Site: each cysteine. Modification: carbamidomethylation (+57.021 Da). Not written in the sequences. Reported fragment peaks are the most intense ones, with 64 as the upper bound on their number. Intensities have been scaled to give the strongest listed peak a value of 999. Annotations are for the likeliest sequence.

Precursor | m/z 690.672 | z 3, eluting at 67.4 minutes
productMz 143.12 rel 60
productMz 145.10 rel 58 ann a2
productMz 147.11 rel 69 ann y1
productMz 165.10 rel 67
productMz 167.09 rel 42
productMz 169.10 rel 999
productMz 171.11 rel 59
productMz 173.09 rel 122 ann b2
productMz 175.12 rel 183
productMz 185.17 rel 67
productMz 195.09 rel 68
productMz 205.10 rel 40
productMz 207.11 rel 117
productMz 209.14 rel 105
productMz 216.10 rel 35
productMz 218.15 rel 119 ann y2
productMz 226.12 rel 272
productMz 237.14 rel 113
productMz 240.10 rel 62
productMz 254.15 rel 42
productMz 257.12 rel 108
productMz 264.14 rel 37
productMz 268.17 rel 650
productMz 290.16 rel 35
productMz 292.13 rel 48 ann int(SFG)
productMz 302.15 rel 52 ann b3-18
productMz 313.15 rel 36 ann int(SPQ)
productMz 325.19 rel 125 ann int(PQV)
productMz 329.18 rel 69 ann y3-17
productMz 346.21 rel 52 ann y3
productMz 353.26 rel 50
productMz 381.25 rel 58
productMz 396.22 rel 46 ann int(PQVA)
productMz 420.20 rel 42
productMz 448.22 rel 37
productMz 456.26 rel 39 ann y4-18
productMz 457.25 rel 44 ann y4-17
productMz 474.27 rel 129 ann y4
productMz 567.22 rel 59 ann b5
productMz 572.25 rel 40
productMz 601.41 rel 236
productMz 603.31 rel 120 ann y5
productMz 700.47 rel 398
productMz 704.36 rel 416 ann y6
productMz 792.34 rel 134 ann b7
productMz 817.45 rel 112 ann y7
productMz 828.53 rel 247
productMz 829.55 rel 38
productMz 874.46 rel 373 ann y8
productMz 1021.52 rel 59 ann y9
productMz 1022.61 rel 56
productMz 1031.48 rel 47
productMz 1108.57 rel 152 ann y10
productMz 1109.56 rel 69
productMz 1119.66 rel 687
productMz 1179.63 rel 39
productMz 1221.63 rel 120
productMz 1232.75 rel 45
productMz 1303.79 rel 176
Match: ATFCSPQVASFGLTEQQAK 99%
Chemical formula: C90H140N24O30S; Bond coverage: 13 of 18; From protein: Dihydrolipoyl dehydrogenase (lpdA, A0ACD4B9U1); Location: 349-367; Order taken from the database: A1-T2, F3-S5, P6-Q7, V8-A9

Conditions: The sample is from Microbacterium sp. Experimental condition: strain: HG3. The protein sample was treated with trypsin for digestion. Measured on Q Exactive HF.